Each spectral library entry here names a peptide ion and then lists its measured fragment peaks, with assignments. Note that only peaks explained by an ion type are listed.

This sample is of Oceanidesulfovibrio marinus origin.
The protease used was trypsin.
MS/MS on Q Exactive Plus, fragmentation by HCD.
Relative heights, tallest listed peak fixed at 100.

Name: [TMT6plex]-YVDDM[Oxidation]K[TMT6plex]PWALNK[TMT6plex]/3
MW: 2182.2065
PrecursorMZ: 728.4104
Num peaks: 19
136.075 3 Imm-Y
230.170 16 cleaved tag
365.237 2 a1
376.275 6 y1
393.232 4 b1
490.318 3 y2
603.401 4 y3
607.328 6 b3
613.828 4 b6^2
674.437 3 y4
699.437 7 y8-CH4SO^2
707.076 100 precursor-CH4SO^3
722.350 9 b4
722.739 4 precursor-NH3^3
731.436 5 y8^2
756.947 4 y9-CH4SO^2
788.949 3 y9^2
790.914 2 b9^2
957.570 6 y6
ID confidence: confident, 99%

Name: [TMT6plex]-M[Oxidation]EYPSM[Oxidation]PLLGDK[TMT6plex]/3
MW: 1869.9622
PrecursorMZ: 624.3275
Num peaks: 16
136.075 22 Imm-Y
183.149 58 internal PL-CO
211.144 30 internal PL
230.170 39 cleaved tag
376.275 58 y1
436.276 13 y6^2
491.302 12 y2
506.247 16 b2
548.323 100 y3
661.407 59 y4
669.310 50 b3
835.384 21 b5-H2O
853.395 11 b5
871.543 27 y6
936.431 14 b6-CH4SO
1000.432 31 b6
ID confidence: confident, 99%

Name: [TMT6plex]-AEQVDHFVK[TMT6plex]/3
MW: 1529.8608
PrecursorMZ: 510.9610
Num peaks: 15
110.071 100 Imm-H
120.081 26 Imm-F
230.170 29 cleaved tag
376.275 99 y1
380.239 19 y4^2
430.249 10 b2
455.234 57 b6^2
475.343 75 y2
504.956 12 precursor-H2O^3
528.768 12 b7^2
558.307 24 b3
622.411 60 y3
657.376 12 b4
759.471 6 y4
772.403 64 b5
ID confidence: confident, 99%

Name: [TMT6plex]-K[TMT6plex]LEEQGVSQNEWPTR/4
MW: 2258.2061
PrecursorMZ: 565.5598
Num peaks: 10
102.055 20 Imm-E
159.091 34 Imm-W
175.119 34 y1
230.170 25 cleaved tag
373.219 66 y3
543.831 24 b5^2
559.298 38 y4
572.342 100 b6^2
621.876 42 b7^2
665.391 18 b8^2
ID confidence: confident, 99%

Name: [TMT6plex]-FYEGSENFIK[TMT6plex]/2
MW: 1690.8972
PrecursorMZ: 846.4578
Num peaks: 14
136.076 12 Imm-Y
230.170 100 cleaved tag
349.243 10 a1
376.275 89 y1
377.238 33 b1
489.359 20 y2
540.301 15 b2
669.343 21 b3
837.452 19 precursor-H2O^2
837.948 23 precursor-NH3^2
942.439 10 b6
1023.567 20 y7
1203.553 14 b8
1315.673 14 y9
ID confidence: confident, 99%